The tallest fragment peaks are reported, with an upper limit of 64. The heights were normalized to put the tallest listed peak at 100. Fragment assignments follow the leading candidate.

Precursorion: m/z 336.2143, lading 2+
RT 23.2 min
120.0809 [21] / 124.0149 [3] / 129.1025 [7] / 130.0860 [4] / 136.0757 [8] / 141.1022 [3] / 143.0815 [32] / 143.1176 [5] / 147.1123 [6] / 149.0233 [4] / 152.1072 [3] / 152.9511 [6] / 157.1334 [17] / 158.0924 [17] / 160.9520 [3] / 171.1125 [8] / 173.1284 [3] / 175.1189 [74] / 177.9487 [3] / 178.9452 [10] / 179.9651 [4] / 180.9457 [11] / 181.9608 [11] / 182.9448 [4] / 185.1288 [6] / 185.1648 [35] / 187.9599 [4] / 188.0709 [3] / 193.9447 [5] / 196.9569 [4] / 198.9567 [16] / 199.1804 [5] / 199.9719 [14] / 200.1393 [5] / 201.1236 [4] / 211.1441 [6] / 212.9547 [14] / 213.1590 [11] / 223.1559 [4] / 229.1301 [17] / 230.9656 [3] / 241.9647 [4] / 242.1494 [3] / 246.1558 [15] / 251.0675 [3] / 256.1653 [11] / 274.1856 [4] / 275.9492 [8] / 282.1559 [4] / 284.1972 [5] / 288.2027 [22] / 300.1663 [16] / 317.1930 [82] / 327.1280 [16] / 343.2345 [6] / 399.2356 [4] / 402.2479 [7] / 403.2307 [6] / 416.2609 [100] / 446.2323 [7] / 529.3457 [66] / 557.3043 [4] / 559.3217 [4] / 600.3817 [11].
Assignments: 175.1189 y1 +R, 246.1558 y2 +A, 317.1930 y3 +A, 416.2609 y4 +V, 529.3457 y5 +L, 600.3817 y6 +A, 143.0815 b2 +AA, 256.1653 b3 +L, 158.0924 y1-NH3, 229.1301 y2-NH3, 300.1663 y3-NH3, 399.2356 y4-NH3, 143.1176 int(VA-CO), 157.1334 int(AL-CO), 171.1125 int(VA), 185.1288 int(AL), 185.1648 int(LV-CO), 213.1590 int(LV), 242.1494 int(VAA), 284.1972 int(ALV)
Possible peptides:
* AALVAAR [0.95]
Error: +2.1 ppm | Intensity explained: 64% | Order taken from the database: none

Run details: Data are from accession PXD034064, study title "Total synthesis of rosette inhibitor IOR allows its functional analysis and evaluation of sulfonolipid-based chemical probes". The digesting enzyme was trypsin.